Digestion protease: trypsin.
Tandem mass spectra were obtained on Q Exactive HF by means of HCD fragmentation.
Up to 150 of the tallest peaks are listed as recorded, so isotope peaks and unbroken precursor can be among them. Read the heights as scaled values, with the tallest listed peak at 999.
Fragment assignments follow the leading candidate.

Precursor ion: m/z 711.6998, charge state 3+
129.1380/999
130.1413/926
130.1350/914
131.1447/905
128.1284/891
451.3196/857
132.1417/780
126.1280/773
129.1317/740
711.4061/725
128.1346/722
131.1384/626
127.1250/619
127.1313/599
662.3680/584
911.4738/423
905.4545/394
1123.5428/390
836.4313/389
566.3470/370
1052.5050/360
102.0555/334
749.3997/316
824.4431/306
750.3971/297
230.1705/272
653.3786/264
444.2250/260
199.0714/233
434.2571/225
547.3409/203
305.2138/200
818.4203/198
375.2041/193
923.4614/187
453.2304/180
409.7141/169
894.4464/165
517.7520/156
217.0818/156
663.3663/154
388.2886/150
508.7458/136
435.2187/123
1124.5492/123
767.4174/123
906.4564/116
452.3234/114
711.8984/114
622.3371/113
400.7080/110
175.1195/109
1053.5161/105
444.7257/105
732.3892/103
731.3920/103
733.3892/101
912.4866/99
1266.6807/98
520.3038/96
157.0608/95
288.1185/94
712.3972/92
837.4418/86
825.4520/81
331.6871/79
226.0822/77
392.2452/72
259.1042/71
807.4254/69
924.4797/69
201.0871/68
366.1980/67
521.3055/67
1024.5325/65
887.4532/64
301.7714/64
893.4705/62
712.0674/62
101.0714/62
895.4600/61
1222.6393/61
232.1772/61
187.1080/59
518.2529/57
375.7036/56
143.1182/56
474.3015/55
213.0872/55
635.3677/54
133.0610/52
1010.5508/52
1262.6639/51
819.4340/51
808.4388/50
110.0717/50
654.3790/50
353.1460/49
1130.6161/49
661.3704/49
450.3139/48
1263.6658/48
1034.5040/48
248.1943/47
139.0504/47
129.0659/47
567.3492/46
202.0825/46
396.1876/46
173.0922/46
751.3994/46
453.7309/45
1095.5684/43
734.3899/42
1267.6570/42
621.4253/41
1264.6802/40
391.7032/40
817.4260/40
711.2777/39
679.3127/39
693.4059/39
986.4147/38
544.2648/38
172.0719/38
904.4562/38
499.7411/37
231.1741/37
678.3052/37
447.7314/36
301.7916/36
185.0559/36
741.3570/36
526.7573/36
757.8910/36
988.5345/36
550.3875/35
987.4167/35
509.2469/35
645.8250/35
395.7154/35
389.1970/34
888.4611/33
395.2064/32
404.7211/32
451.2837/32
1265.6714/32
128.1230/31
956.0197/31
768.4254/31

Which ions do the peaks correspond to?
451.32 = y_1 +K[+304.2071]; 566.35 = y_2 +D; 653.38 = y_3 +S; 767.42 = y_4 +N; 824.44 = y_5 +G; 911.47 = y_6 +S; 1010.55 = y_7 +V; 434.26 = b_1 +[+304.2071]-E; 547.34 = b_2 +L; 662.37 = b_3 +D; 749.40 = b_4 +S; 836.43 = b_5 +S; 923.46 = b_6 +S; 1052.51 = b_7 +E; 1123.54 = b_8 +A; 635.37 = y_3-H2O; 893.47 = y_6-H2O; 894.45 = y_6-NH3; 447.73 = y_6-NH3++; 731.39 = b_4-H2O; 818.42 = b_5-H2O; 905.45 = b_6-H2O; 1034.50 = b_7-H2O; 808.44 = a_5; 172.07 = internal GN; 173.09 = internal EA-CO; 187.11 = internal VS; 199.07 = internal SE-H2O; 201.09 = internal EA; 202.08 = internal NS; 217.08 = internal SE; 259.10 = internal SGN; 288.12 = internal SEA; 102.06 = imm. E; 305.21 = tag ion; 126.13 = reporter; 127.13 = reporter; 127.13 = reporter; 128.12 = reporter; 128.13 = reporter; 128.13 = reporter; 129.13 = reporter; 129.14 = reporter; 130.14 = reporter; 130.14 = reporter; 131.14 = reporter; 131.14 = reporter; 132.14 = reporter; 452.32 = y_1 isotope; 567.35 = y_2 isotope; 654.38 = y_3 isotope; 663.37 = b_3 isotope; 750.40 = b_4 isotope; 751.40 = b_4 2nd isotope; 768.43 = y_4 isotope; 825.45 = y_5 isotope; 837.44 = b_5 isotope; 906.46 = b_6-H2O isotope; 1053.52 = b_7 isotope; 1124.55 = b_8 isotope

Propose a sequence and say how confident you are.
[+304.2071]-ELDSSSEAVSGNSDK[+304.2071], probability 0.99